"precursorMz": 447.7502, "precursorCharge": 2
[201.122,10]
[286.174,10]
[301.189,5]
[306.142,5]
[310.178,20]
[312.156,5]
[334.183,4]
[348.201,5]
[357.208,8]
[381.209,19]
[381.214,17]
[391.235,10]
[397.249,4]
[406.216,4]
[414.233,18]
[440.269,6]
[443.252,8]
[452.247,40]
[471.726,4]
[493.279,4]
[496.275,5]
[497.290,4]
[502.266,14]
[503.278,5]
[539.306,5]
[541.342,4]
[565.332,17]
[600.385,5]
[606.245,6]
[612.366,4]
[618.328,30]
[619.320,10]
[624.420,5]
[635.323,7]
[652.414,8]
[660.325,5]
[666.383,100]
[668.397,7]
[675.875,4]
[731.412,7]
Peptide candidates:
#1 DITIAAYK, 99%
Theoretical neutral mass: 893.4858 Da
Error: +0.0 ppm
Matched intensity: 48%
Bonds covered: 5 of 7
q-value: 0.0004
Precursor neutral mass: 893.486 Da
Order not fixed by the main ion series: D1-I2, Y7-K8
What each peak is: 201.12 (a2+), 310.18 (y2+), 312.16 (b3-H2O+), 381.21 (y3+), 443.25 (b4+), 452.25 (y4+), 496.28 (b5-H2O+), 565.33 (y5+), 666.38 (y6+)

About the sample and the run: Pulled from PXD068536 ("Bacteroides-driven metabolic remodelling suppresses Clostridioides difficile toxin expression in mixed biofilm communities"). Sample from Phocaeicola dorei CL02T00C15. Digestion of the proteins employed trypsin. Instrument used: timsTOF Pro.